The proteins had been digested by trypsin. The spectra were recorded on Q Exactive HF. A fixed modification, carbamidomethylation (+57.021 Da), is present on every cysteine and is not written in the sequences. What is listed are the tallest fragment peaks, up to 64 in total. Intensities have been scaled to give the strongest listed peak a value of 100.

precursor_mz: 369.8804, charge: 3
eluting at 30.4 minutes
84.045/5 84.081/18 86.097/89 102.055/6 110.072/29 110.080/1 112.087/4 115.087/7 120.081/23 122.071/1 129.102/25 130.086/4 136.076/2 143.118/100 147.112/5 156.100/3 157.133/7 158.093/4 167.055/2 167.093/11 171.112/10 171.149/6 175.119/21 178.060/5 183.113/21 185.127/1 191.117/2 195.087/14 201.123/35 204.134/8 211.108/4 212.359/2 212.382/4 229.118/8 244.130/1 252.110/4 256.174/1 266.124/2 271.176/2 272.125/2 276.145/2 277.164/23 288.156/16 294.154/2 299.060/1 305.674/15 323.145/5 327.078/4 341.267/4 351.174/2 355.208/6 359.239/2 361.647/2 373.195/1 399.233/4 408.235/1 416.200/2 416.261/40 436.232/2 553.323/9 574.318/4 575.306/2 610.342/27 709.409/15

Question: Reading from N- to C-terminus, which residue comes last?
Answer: Arginine, R.

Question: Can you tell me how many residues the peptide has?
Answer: Length: 11 residues.

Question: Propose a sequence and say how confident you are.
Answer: GIEVVGHGALR - high

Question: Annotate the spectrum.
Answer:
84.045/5 [imm E-H2O] 84.081/18 [none] 86.097/89 [imm L/I] 102.055/6 [imm E] 110.072/29 [imm H] 110.080/1 [none] 112.087/4 [imm R-NH3] 115.087/7 [none] 120.081/23 [none] 122.071/1 [none] 129.102/25 [none] 130.086/4 [none] 136.076/2 [none] 143.118/100 [a2] 147.112/5 [none] 156.100/3 [none] 157.133/7 [int. AL-CO] 158.093/4 [y1-NH3] 167.055/2 [none] 167.093/11 [int. GH-CO] 171.112/10 [b2] 171.149/6 [none] 175.119/21 [y1] 178.060/5 [none] 183.113/21 [none] 185.127/1 [int. AL] 191.117/2 [none] 195.087/14 [int. GH] 201.123/35 [int. EV-CO] 204.134/8 [none] 211.108/4 [int. EV-H2O] 212.359/2 [none] 212.382/4 [none] 229.118/8 [int. EV] 244.130/1 [none] 252.110/4 [int. GHG] 256.174/1 [none] 266.124/2 [int. HGA] 271.176/2 [y2-NH3] 272.125/2 [none] 276.145/2 [none] 277.164/23 [y5²⁺] 288.156/16 [none] 294.154/2 [int. VGH] 299.060/1 [none] 305.674/15 [y6²⁺] 323.145/5 [int. GHGA] 327.078/4 [none] 341.267/4 [none] 351.174/2 [int. VGHG] 355.208/6 [y7²⁺] 359.239/2 [y3] 361.647/2 [none] 373.195/1 [none] 399.233/4 [y4-NH3] 408.235/1 [none] 416.200/2 [none] 416.261/40 [y4] 436.232/2 [none] 553.323/9 [y5] 574.318/4 [none] 575.306/2 [none] 610.342/27 [y6] 709.409/15 [y7]

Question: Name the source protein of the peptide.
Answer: Glycolate oxidase FAD binding subunit (SAMN04488557_2589, A0A1I7NLE5, Hyphomicrobium facile), residues 11 to 21.

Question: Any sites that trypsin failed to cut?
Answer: Count: 0.